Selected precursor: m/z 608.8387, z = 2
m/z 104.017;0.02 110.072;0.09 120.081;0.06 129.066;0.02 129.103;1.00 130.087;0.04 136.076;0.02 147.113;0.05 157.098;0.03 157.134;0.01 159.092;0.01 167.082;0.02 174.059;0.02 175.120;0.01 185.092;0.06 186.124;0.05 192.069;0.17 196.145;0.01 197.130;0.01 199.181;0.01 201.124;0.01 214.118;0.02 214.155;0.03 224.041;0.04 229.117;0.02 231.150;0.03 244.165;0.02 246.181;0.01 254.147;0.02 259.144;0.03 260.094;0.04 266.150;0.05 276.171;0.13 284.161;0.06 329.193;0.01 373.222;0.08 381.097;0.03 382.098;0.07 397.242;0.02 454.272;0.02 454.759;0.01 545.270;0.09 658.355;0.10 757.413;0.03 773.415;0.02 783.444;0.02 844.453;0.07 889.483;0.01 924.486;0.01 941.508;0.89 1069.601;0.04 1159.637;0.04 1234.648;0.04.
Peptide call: FKPSVLGDTPR 0.99
PTMs: none | Error: +1.4 ppm | Share of listed intensity explained: 47% | Backbone bonds with an ion: 8 of 10 | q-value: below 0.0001 | Residues whose order the peaks leave open: G7-D8, T9-P10
Assignments: 120.081 imm(F) | 157.098 int. PS-CO | 167.082 int. PS-H2O | 175.120 y1 | 185.092 int. PS | 259.144 b2-NH3 | 266.150 int. PSV-H2O | 276.171 b2 | 284.161 int. PSV | 373.222 b3 | 397.242 int. PSVL | 545.270 y5 | 658.355 y6 | 757.413 y7 | 844.453 b8 | 924.486 y9-NH3 | 941.508 y9 | 1069.601 y10

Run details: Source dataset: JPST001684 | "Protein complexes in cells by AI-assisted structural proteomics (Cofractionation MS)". Taxonomy: Bacillus subtilis subsp. subtilis str. 168. The sample: strain: 168. The sample was digested using trypsin. Acquisition instrument: Q Exactive.